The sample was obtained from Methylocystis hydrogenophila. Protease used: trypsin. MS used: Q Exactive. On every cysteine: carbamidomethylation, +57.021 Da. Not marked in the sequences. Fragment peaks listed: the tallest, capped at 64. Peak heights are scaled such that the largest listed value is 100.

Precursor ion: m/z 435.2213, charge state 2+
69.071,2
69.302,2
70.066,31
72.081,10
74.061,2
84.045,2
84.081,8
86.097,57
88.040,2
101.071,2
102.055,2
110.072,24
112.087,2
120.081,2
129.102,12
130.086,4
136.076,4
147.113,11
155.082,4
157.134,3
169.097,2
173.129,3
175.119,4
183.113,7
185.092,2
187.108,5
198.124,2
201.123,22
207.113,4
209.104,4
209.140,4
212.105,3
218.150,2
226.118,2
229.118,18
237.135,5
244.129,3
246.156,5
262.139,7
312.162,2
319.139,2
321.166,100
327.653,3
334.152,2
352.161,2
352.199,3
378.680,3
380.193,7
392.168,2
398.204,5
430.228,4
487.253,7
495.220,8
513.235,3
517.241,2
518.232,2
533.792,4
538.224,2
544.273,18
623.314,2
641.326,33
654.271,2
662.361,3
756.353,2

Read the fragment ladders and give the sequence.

Converting the precursor at m/z 435.2213 (2+) to neutral mass gives 868.428 Da.

y-ion ladder, read starting at the C-terminus, from H2O plus a proton (19.018):
y1 147.113: +128.095 = K
y2 262.139: +115.026 = D
y4 430.228: +168.089 = maybe A + P; order not shown
y5 487.253: +57.025 = G
y6 544.273: +57.020 = G
y7 641.326: +97.053 = P
y8 756.353: +115.027 = D
MH+ - last y ion: 113.08 = L/I

The steps fix LDPGG[168.089 Da]DK, where a mass stands for residues that they leave open. I and L are not distinguished.

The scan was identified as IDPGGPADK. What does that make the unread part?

168.089: PA, 168.090 by calculation
Its calculated mass is 868.429 Da, and the precursor gives 868.428.

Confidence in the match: 0.99
Peak assignments:
321.166,y7++
86.097,imm L/I
641.326,y7+
70.066,imm P
201.123,a2+
229.118,b2+
544.273,y6+
129.102,y1-H2O+
147.113,y1+
84.081,imm K-NH3
495.220,internal PGGPAD
262.139,y2+
380.193,internal PGGPA
487.253,y5+
155.082,internal PG
130.086,y1-NH3+
430.228,y4+
212.105,internal PGG
378.680,y8++
244.129,y5++
756.353,y8+
88.040,imm D
312.162,y7-H2O++
623.314,y7-H2O+
226.118,internal GPA
169.097,internal PA